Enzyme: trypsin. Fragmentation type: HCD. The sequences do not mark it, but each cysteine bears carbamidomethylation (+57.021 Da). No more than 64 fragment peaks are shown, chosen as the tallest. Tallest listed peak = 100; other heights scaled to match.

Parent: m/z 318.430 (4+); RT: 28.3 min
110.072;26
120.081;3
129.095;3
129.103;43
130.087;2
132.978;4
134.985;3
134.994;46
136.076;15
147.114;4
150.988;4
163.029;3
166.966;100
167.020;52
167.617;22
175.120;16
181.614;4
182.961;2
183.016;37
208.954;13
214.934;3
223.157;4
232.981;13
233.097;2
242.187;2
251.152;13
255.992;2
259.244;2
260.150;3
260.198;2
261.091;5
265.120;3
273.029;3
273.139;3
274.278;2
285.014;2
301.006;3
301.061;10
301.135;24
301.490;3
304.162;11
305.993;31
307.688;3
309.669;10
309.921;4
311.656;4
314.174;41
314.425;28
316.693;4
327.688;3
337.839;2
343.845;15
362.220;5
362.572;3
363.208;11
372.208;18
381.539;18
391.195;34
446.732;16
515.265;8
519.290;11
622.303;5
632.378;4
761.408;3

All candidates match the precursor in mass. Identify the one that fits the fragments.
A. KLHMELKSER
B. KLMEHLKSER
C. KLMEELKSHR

Candidate A: KLHMELKSER. Ion types: b and y; matched: 13 for A, 11 for B and 5 for C.

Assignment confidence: 99%
Annotation: 314.174 precursor-NH3++++; 391.195 y3; 314.425 precursor-NH3++++ 13C; 110.072 immonium H; 372.208 y6-H2O++; 381.539 y9+++; 446.732 y7++; 175.120 y1; 343.845 y8+++; 519.290 y4; 304.162 y2; 515.265 y8++; 362.220 b3-NH3; 622.303 b5-NH3; 316.693 y5++; 311.656 b5-NH3++; 181.614 b3-NH3++; 632.378 y5; 260.150 y4++; 761.408 y6; 307.688 y5-H2O++; 242.187 b2